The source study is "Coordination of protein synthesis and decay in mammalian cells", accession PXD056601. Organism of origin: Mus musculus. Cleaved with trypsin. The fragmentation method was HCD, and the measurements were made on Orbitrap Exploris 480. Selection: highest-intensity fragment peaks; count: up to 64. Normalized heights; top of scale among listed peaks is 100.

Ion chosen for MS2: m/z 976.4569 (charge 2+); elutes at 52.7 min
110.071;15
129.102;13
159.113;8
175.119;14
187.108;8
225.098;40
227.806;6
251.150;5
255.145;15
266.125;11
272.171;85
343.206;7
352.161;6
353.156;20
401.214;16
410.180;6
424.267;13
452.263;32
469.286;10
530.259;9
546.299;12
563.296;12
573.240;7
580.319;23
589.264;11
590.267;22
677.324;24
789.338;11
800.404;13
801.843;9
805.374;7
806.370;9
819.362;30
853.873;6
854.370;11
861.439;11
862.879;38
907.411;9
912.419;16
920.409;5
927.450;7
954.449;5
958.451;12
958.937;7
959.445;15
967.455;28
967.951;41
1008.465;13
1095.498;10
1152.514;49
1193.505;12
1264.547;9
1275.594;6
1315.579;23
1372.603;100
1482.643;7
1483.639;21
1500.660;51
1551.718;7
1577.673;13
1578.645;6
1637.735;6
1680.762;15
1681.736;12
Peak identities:
175.119  y(1) +R
272.171  y(2) +P
401.214  y(3) +E
530.259  y(4) +E
677.324  y(5) +F
806.370  y(6) +E
907.411  y(7) +T
1008.465  y(8) +T
1095.498  y(9) +S
1152.514  y(10) +G
1315.579  y(11) +Y
1372.603  y(12) +G
1500.660  y(13) +Q
1637.735  y(14) +H
819.362  y(14)^2
862.879  y(15)^2 +S
912.419  y(16)^2 +V
452.263  b(4)
580.319  b(5) +Q
800.404  b(7) +GY
1275.594  b(12)
1551.718  b(14) +FE
1680.762  b(15) +E
255.145  y(2)-17
789.338  y(6)-17
1482.643  y(13)-18
1483.639  y(13)-17
853.873  y(15)-18^2
854.370  y(15)-17^2
563.296  b(5)-17
424.267  a(4)
967.455  parent-18^2
967.951  parent-17^2
159.113  internal VS-28
187.108  internal VS
225.098  internal SH
266.125  internal HQ
353.156  internal SHQ
410.180  internal SHQG
110.071  imm H
Possible identities: {"KVSHQGYGSTTEFEEPR": 0.99}
Modifications: none; Share of listed intensity explained: 79%; Backbone bonds with an ion: 16 of 16; Protein's organism: Mus musculus; Neutral mass: 1950.899 Da; Order not fixed by the main ion series: none